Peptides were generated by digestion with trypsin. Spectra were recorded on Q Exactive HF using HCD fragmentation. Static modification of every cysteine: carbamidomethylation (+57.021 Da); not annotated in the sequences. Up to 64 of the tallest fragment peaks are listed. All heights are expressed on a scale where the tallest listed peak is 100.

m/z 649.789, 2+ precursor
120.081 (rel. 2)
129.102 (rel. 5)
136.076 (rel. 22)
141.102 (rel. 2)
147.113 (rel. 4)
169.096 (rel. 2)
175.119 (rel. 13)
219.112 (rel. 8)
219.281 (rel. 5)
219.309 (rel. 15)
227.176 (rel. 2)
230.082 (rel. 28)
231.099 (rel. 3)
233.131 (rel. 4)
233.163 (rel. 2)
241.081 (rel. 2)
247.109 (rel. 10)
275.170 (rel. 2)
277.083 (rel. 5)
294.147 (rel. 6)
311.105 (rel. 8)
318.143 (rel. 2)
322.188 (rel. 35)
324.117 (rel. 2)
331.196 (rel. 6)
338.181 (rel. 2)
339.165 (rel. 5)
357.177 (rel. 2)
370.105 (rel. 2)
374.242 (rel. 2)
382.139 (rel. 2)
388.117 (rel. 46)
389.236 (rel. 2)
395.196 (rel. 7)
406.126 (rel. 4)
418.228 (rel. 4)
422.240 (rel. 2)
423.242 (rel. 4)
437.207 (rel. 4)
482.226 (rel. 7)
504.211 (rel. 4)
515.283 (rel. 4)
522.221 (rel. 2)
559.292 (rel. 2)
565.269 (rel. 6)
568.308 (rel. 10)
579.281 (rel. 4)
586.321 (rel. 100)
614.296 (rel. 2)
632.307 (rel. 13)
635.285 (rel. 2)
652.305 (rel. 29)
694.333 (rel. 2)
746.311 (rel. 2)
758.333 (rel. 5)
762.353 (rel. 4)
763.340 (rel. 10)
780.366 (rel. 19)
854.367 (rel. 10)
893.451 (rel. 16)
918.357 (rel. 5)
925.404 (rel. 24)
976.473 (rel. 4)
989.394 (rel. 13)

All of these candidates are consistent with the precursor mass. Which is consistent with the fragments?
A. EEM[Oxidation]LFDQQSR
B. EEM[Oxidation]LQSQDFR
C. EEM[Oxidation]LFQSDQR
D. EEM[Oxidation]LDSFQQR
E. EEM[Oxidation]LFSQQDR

B.

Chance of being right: 99%
Explained peaks:
m/z 388.117: b3-H2O
m/z 322.188: y2
m/z 652.305: y5
m/z 780.366: y6
m/z 893.451: y7
m/z 175.119: y1
m/z 763.340: y6-NH3
m/z 565.269: y4
m/z 406.126: b3
m/z 437.207: y3
m/z 762.353: y6-H2O
m/z 231.099: a2
m/z 241.081: b2-H2O
m/z 635.285: y5-NH3
m/z 318.143: y5-NH3^2+
m/z 120.081: imm(F)